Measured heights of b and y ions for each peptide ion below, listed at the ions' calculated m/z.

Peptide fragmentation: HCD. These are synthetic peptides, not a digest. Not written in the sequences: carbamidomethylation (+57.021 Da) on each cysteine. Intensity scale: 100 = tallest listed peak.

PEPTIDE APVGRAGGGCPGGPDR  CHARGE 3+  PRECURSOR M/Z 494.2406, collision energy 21
169.10(16%) b2; 175.12(3%) y1; 268.17(7%) b3; 299.65(85%) y6^2; 379.67(4%) y7^2; 387.20(4%) y3
442.21(85%) b10^2; 444.22(7%) y4; 501.24(12%) y5; 519.25(7%) b12^2; 547.76(3%) b13^2; 598.29(90%) y6
607.28(45%) y13^2; 653.80(3%) b15^2; 656.81(100%) y14^2; 705.34(14%) y15^2; 723.39(4%) b9; 883.42(29%) b10

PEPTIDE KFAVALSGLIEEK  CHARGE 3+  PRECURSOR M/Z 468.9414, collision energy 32
147.11(10%) y1; 259.64(2%) y4^2; 276.16(28%) y2; 316.19(5%) y5^2; 347.21(9%) b3; 359.22(1%) b7^2
405.20(31%) y3; 446.28(20%) b4; 517.31(100%) b5; 518.28(71%) y4; 630.40(31%) b6; 631.37(24%) y5
688.39(53%) y6; 717.43(2%) b7; 774.45(16%) b8; 775.42(74%) y7; 887.53(6%) b9; 888.50(8%) y8

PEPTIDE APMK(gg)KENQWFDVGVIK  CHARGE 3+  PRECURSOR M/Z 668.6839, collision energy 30
147.11(44%) y1; 169.10(27%) b2; 260.20(37%) y2; 300.14(3%) b3; 359.27(4%) y3; 400.21(3%) b6^2
416.29(20%) y4; 457.23(10%) b7^2; 482.27(4%) y8^2; 515.36(46%) y5; 521.26(14%) b8^2; 542.28(10%) b4
614.30(23%) b9^2; 630.38(44%) y6; 670.37(4%) b5; 687.83(9%) b10^2; 731.89(16%) y12^2; 745.35(20%) b11^2
777.45(100%) y7; 794.88(6%) b12^2; 799.41(7%) b6; 823.39(24%) b13^2; 852.96(27%) y13^2; 872.93(11%) b14^2
913.46(7%) b7; 918.48(41%) y14^2; 929.47(4%) b15^2; 963.53(50%) y8; 967.00(11%) y15^2; 1041.51(9%) b8
1091.59(3%) y9; 1205.63(3%) y10; 1334.67(3%) y11

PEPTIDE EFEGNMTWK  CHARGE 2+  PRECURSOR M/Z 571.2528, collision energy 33
147.11(47%) y1; 277.12(16%) b2; 333.19(62%) y2; 434.24(42%) y3; 565.28(31%) y4; 679.32(16%) y5
736.34(100%) y6; 865.39(66%) y7

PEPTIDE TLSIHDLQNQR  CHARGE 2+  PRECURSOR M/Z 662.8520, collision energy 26
175.12(22%) y1; 215.14(29%) b2; 302.17(28%) b3; 417.22(14%) y3; 455.73(89%) y7^2; 512.27(44%) y8^2
545.28(18%) y4; 552.31(15%) b5; 555.79(100%) y9^2; 612.33(9%) y10^2; 658.36(21%) y5; 667.34(15%) b6
773.39(64%) y6; 910.45(98%) y7; 1023.53(10%) y8; 1110.57(34%) y9

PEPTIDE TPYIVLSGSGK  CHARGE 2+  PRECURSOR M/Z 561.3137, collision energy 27
147.11(2%) y1; 199.11(30%) b2; 204.13(4%) y2; 291.17(3%) y3; 324.19(1%) y7^2; 348.19(9%) y4
362.17(39%) b3; 435.22(24%) y5; 462.26(11%) y9^2; 475.26(22%) b4; 510.79(100%) y10^2; 548.30(44%) y6
574.32(11%) b5; 647.37(98%) y7; 687.41(3%) b6; 760.46(48%) y8; 923.52(47%) y9; 1020.57(5%) y10

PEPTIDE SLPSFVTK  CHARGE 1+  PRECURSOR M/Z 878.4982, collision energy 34
147.11(6%) y1; 201.12(7%) b2; 248.16(22%) y2; 298.18(4%) b3; 347.23(22%) y3; 385.21(4%) b4
494.30(17%) y4; 532.28(20%) b5; 581.33(7%) y5; 631.34(5%) b6; 678.38(100%) y6; 732.39(2%) b7
791.47(4%) y7

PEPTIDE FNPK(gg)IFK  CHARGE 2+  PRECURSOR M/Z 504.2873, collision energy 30
147.11(7%) y1; 262.12(30%) b2; 294.18(6%) y2; 373.73(35%) y5^2; 407.27(5%) y3; 430.75(3%) y6^2
649.40(5%) y4; 746.46(100%) y5; 860.50(7%) y6

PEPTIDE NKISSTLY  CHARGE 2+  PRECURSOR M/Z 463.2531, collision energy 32
182.08(100%) y1; 243.15(17%) b2; 295.17(10%) y2; 356.23(17%) b3; 372.72(2%) b7^2; 443.26(7%) b4
530.29(3%) b5; 631.34(30%) b6; 744.43(10%) b7

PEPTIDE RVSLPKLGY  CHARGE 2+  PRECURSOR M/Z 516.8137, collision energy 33
182.08(21%) y1; 239.10(27%) y2; 277.18(3%) b5^2; 341.22(11%) b6^2; 343.21(3%) b3; 352.19(12%) y3
397.77(68%) b7^2; 426.28(43%) b8^2; 456.29(95%) b4; 480.28(3%) y4; 553.35(7%) b5; 577.33(9%) y5
681.44(100%) b6; 794.52(13%) b7

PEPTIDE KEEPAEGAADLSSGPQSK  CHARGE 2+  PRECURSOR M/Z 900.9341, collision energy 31
147.11(8%) y1; 234.14(42%) y2; 258.14(17%) b2; 387.19(75%) b3; 459.26(33%) y4; 516.28(50%) y5
555.28(17%) b5; 603.31(42%) y6; 684.32(25%) b6; 690.34(50%) y7; 707.84(33%) y15^2; 741.34(17%) b7
772.37(17%) y16^2; 803.43(67%) y8; 812.38(25%) b8; 883.42(42%) b9; 918.45(33%) y9; 989.49(42%) y10
998.44(17%) b10; 1060.53(17%) y11; 1117.55(67%) y12; 1198.56(8%) b12; 1246.59(25%) y13; 1317.63(17%) y14
1342.61(8%) b14; 1414.68(100%) y15